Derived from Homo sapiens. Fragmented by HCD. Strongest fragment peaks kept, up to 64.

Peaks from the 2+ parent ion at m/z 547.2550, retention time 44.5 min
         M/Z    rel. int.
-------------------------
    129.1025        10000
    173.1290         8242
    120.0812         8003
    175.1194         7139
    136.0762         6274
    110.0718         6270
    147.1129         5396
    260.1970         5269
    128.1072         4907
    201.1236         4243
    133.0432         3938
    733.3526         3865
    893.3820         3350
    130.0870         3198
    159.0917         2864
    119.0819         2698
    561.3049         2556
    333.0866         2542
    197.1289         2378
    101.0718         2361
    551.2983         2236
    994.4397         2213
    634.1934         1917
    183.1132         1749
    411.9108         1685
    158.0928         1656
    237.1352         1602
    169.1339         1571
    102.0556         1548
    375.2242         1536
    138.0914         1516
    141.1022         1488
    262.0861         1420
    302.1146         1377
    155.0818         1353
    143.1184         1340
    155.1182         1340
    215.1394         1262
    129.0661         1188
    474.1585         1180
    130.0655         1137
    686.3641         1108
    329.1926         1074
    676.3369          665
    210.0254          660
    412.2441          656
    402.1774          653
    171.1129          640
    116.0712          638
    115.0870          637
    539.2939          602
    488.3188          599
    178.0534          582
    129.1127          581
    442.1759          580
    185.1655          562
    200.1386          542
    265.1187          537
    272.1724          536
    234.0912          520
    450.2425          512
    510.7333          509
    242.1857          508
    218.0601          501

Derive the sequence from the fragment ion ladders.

Precursor m/z 547.2550 at 2+ works out to 1092.495 Da neutral mass.

Here is the y series, read from the C-terminus and starting from water plus a proton (19.018):
y1 147.1129: +128.0951 = K
y2 260.1970: +113.0841 = L/I
y3 375.2242: +115.0272 = D
y4 561.3049: +186.0807 = W
y5 676.3369: +115.0320 = D
y6 733.3526: +57.0157 = G
y7 893.3820: +160.0294 = C(+57.02)
y8 994.4397: +101.0577 = T
Taking the last y ion from MH+ leaves 99.06 = V

Result: VTC[Carbamidomethyl]GDWDLK, 1092.491 Da (calculated). The steps do not tell L from I, so the letters chosen there are not shown by the ladders.

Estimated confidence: 0.99
Peak identities: {"147.11": "y1", "260.20": "y2", "375.22": "y3", "561.30": "y4", "676.34": "y5", "733.35": "y6", "893.38": "y7", "994.44": "y8", "201.12": "b2", "129.10": "y1-H2O", "130.09": "y1-NH3", "242.19": "y2-H2O", "183.11": "b2-H2O", "173.13": "a2", "333.09": "internal C[Carbamidomethyl]GD", "133.04": "immonium C(cam)", "159.09": "immonium W"}